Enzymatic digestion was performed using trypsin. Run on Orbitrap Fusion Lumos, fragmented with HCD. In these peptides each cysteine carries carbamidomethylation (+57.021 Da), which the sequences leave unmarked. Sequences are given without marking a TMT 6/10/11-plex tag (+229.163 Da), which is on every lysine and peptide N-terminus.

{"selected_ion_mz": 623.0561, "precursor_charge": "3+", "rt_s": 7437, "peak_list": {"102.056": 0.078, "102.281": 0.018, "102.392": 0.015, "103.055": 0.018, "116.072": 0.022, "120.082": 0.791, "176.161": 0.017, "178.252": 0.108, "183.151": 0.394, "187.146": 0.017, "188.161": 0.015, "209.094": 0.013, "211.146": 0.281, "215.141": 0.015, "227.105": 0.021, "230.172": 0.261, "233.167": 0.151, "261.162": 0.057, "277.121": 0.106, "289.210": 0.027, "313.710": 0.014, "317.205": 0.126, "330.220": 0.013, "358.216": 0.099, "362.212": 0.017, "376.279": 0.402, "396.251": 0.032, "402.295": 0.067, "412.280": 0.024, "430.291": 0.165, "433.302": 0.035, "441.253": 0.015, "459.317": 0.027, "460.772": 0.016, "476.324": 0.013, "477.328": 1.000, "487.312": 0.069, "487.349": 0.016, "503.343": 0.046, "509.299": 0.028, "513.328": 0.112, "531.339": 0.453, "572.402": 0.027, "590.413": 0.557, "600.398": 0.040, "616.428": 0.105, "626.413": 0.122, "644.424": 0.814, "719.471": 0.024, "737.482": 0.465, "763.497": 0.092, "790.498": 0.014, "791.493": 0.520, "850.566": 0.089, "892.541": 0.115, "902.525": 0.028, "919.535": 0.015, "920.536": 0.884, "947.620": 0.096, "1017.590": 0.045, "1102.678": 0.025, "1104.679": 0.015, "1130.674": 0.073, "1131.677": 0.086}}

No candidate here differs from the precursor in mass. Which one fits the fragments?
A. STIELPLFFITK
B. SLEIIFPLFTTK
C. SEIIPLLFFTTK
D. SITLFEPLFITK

Answer: D

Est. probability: 99%
Assigned peaks: 477.328: y2+; 920.536: b6+; 644.424: b4+; 120.082: F immonium; 590.413: y3+; 791.493: b5+; 737.482: y4+; 531.339: b3+; 376.279: y1+; 183.151: int(PL-CO); 211.146: int(PL); 230.172: cleaved tag; 430.291: b2+; 233.167: int(LF-CO); 317.205: b1+; 626.413: b4-H2O+; 892.541: a6+; 513.328: b3-H2O+; 277.121: int(FE); 616.428: a4+; 358.216: int(PLF); 947.620: y6+; 763.497: a5+; 850.566: y5+; 1131.677: b8+ isotope; 102.056: E immonium; 1130.674: b8+; 402.295: a2+; 261.162: int(LF); 503.343: a3+; 1017.590: b7+; 902.525: b6-H2O+; 459.317: y2-H2O+; 289.210: a1+; 572.402: y3-H2O+; 1102.678: a8+; 719.471: y4-H2O+; 412.280: b2-H2O+; 227.105: int(EP); 362.212: int(TLF); 187.146: int(IT-CO); 215.141: int(IT); 209.094: int(EP-H2O)